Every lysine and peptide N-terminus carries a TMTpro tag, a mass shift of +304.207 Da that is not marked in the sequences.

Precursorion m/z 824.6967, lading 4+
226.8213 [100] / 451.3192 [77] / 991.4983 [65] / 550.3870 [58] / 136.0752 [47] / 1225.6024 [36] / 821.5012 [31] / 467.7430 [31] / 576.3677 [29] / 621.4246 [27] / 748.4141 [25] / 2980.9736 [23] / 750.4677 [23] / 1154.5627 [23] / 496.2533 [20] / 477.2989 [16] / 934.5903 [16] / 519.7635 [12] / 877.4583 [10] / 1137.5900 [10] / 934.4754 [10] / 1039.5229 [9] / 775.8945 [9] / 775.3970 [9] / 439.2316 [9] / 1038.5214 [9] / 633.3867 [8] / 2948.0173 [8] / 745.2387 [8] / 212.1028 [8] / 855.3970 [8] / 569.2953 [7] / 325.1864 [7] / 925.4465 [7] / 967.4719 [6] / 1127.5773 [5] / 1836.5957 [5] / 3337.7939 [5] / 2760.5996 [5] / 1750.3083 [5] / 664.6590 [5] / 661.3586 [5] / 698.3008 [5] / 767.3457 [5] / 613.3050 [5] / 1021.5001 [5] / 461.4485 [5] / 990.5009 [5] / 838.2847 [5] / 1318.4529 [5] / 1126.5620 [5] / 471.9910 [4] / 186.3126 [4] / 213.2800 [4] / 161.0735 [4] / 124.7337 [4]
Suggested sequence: TAVGDEGGYAPNLGSNAEALAVIAEAVK
Match confidence: very high
Elemental formula: C132[13C]14H237N33[15N]4O48
Calculated mass: 3294.7593 Da
Error: -0.5 ppm
Cleavages seen: 15 of 27
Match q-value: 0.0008
Neutral mass: 3294.758 Da
Specificity: one end was not made by the enzyme
Order taken from the database: T1-A2, P11-V22
Ion assignments: immonium Y 136.0752 | PN internal 212.1028 | PNL internal 325.1864 | y1 451.3192 | b2 477.2989 | y2 550.3870 | b3 576.3677 | y3 621.4246 | b4 633.3867 | b5 748.4141 | y4 750.4677 | y5 821.5012 | b6 877.4583 | b7 934.4754 | y6 934.5903 | b8 991.4983 | a9 1126.5620 | b9 1154.5627 | b10 1225.6024

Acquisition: The peptides come from proteins digested with trypsin. Mass spectrometer: Orbitrap Fusion Lumos.